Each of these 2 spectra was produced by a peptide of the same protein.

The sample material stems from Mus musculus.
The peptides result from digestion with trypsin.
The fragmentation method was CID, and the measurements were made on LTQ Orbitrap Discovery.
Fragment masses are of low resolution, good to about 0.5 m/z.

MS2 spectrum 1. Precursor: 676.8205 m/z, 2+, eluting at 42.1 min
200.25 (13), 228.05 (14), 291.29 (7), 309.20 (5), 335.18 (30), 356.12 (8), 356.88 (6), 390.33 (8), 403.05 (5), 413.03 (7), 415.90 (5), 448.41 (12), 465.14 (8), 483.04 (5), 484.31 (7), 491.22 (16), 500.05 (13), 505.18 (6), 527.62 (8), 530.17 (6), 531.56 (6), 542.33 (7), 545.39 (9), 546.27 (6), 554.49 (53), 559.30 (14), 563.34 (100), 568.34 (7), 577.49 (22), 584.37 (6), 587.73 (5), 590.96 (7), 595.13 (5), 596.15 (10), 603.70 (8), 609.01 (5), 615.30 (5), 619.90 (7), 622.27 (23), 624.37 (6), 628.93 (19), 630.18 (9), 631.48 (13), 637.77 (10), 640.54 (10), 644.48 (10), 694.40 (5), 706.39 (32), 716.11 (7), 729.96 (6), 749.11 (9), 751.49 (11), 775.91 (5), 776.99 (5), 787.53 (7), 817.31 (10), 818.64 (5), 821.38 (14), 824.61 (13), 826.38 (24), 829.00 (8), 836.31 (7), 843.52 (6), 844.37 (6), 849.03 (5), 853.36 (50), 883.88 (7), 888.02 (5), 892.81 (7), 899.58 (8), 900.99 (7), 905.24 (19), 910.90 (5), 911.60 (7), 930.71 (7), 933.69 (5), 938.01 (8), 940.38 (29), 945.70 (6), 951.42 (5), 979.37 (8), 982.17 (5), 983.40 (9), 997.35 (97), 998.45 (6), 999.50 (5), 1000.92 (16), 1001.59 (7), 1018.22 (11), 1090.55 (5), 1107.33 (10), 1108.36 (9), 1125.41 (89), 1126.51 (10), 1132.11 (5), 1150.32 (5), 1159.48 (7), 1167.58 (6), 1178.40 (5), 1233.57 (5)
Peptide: (+57.02)-GLQGSFEELC(+57.02)R
Chance of being right: 85%
Alternatives: something unlisted (prob. 15%)
Peak assignments: 200.25 (a2), 228.05 (b2), 335.18 (y2), 356.12 (b3), 413.03 (b4), 448.41 (y3), 500.05 (b5), 559.30 (y4-H2O), 563.34 (y9++), 630.18 (b6-NH3), 706.39 (y5), 836.31 (y6-NH3), 853.36 (y6), 905.24 (b8), 940.38 (y7), 979.37 (y8-H2O), 997.35 (y8), 998.45 (y8 iso1), 1125.41 (y9), 1126.51 (y9 iso1), 1178.40 (b10)

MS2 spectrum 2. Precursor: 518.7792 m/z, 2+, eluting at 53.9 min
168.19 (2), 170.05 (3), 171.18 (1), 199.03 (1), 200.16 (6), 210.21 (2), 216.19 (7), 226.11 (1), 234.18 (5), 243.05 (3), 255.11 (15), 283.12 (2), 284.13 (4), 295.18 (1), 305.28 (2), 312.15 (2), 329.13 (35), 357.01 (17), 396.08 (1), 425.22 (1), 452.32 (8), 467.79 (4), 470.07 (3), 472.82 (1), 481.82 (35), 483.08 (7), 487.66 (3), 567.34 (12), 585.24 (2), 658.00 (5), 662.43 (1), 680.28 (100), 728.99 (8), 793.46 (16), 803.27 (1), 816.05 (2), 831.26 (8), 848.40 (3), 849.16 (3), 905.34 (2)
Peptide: (+57.02)-WLLDFASK
Chance of being right: 85%
Alternatives: something unlisted (prob. 15%)
Peak assignments: 234.18 (y2), 284.13 (y5++), 305.28 (y3), 329.13 (a2), 357.01 (b2), 452.32 (y4 or b3-H2O), 567.34 (y5), 680.28 (y6), 793.46 (y7)

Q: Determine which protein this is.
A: Long-chain-fatty-acid--CoA ligase 1 (Acsl1, P41216).

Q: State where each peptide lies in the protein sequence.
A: WLLDFASK (389-396), GLQGSFEELCR (617-627).

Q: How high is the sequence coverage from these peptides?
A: That is 19 of 699 residues, so 3%.